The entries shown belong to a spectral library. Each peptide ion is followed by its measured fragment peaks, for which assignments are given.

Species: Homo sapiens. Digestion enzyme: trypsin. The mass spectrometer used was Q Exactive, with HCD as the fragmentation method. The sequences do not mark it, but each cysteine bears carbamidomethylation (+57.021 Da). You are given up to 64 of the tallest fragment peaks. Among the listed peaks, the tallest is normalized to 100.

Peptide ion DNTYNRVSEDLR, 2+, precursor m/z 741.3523
101.071|1 / 109.341|1 / 129.102|4 / 132.719|4 /
132.831|1 / 147.112|2 / 158.092|2 y1-NH3+ / 175.119|11 y1+ /
185.331|2 / 185.341|1 / 208.697|1 / 230.077|3 b2+ /
231.947|1 / 242.150|3 / 260.197|2 / 271.175|3 y2-NH3+ /
288.202|100 y2+ / 331.124|2 b3+ / 354.165|2 / 371.192|1 /
388.255|1 / 403.229|3 y3+ / 410.165|1 / 482.222|5 /
595.234|1 / 613.245|2 / 619.302|3 y5+ / 675.325|2 y11-NH3++ /
683.837|24 y11++ / 718.372|3 y6+ / 732.344|3 parent-H2O++ / 732.836|8 parent-NH3++ /
764.333|2 b6+ / 857.446|2 y7-NH3+ / 971.490|4 y8-NH3+ / 990.541|2 /
1079.472|16 b9+ / 1097.489|1 / 1122.511|4 / 1134.560|2 y9-NH3+ /
1150.479|1 / 1176.489|1 b10-H2O+ / 1177.470|3 b10-NH3+ / 1194.499|89 b10+ /
1235.591|2 y10-NH3+ / 1307.583|3 b11+ / 1325.591|1
Estimated probability: 0.99